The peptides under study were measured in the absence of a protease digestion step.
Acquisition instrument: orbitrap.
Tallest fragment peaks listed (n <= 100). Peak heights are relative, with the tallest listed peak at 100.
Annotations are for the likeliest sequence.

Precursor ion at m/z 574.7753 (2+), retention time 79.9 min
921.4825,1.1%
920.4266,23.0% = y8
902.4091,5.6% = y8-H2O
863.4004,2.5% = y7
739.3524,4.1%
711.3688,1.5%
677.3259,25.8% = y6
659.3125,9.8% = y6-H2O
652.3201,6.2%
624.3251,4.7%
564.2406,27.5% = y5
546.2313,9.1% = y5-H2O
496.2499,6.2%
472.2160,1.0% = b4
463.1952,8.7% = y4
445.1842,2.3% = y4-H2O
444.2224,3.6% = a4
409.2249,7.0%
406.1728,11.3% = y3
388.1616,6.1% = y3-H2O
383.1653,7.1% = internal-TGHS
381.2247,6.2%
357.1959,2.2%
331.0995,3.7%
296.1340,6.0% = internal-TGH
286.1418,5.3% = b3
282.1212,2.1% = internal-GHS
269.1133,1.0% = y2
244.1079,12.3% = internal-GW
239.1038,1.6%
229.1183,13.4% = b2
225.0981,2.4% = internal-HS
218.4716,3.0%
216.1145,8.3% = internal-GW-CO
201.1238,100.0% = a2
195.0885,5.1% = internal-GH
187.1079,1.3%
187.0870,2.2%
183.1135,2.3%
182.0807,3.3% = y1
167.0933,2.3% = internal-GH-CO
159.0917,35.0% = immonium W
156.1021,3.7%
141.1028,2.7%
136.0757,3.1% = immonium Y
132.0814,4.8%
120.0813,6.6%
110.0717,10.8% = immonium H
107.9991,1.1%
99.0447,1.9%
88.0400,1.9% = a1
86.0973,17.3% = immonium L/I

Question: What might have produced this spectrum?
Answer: DIGWITGHSY
Estimated confidence: 0.99

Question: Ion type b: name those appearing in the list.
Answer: b2, b3 and b4.